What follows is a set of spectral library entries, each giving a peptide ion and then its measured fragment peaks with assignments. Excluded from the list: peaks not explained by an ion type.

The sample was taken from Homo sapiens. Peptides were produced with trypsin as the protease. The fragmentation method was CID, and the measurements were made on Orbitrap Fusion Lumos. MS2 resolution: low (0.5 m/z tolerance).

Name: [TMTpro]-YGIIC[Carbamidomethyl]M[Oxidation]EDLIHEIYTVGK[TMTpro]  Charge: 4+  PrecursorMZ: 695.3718
[451.37, 94] (y1+)
[452.41, 11] (y1+ 13C)
[508.43, 417] (y2+)
[509.38, 68] (y2+ 13C)
[752.04, 1000] (y16+++)
[954.78, 89] (b13++)
[1035.92, 35] (b14++)
[1086.48, 32] (b15++)
ID confidence: firm, 98%

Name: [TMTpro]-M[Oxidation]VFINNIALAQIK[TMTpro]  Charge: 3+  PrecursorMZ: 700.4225
[451.47, 558] (y1+)
[564.50, 168] (y2+)
[565.39, 20] (y2+ 13C)
[576.68, 89] (b7++)
[612.60, 333] (b8++)
[668.98, 410] (b9++)
[692.45, 76] (y3+)
[693.39, 40] (y3+ 13C)
[704.64, 125] (b10++)
[746.57, 40] (y4-NH3+)
[763.53, 47] (y4+)
[768.49, 98] (b11++)
[811.48, 20] (b4+)
[825.25, 1000] (b12++)
[876.76, 23] (y5+)
[947.64, 33] (y6+)
ID confidence: firm, 99%